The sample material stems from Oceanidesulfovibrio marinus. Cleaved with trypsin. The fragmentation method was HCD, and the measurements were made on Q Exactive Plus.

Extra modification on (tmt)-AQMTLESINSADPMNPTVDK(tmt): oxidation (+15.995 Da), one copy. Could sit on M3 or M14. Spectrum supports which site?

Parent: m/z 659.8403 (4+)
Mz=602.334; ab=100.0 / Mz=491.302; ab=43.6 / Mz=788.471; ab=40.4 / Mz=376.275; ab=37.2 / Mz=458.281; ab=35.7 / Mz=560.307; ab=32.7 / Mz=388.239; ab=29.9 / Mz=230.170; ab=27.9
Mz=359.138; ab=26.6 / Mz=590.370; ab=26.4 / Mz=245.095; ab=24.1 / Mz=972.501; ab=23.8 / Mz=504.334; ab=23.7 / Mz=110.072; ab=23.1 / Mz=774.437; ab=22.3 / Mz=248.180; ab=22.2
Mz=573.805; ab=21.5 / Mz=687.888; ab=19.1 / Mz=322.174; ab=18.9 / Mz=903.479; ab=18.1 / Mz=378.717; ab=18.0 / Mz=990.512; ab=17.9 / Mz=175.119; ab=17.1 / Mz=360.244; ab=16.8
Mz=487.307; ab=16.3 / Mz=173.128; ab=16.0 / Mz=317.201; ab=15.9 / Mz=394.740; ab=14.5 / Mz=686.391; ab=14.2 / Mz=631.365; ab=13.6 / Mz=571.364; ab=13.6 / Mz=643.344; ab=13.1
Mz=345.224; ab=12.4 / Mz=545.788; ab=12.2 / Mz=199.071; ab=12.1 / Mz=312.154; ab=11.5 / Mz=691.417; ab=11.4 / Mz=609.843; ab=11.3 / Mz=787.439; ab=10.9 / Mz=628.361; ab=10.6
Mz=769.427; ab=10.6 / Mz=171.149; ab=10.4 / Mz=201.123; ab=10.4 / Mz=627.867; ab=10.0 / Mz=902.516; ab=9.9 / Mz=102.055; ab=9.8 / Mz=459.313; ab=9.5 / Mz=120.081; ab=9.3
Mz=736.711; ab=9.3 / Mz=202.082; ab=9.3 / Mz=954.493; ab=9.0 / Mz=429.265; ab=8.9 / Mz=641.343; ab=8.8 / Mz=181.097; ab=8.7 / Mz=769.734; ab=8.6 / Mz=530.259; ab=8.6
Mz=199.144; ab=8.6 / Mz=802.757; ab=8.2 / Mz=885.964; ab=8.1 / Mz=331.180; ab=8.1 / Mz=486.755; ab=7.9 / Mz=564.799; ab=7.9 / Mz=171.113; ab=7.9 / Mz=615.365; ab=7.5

b3 at 560.307, y8^2 at 573.805 and b5 at 774.437: consistent with M14, not with M3. The modification resides on M14; written in full, (tmt)-AQMTLESINSADPM(ox)NPTVDK(tmt).

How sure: confident, 98%
Matched peaks:
ion	m/z
y1 +K(tmt)	376.275
y2 +D	491.302
y3 +V	590.370
y4 +T	691.417
y5 +P	788.471
y5^2	394.740
y6 +N	902.516
y8^2 +PM(ox)	573.805
b2 +(tmt)-AQ	429.265
b3 +M	560.307
b5 +TL	774.437
b6 +E	903.479
b7 +S	990.512
y8-H2O^2	564.799
b4-H2O	643.344
b7-H2O	972.501
internal PM(ox)N	359.138
E immonium	102.055
cleaved tag	230.170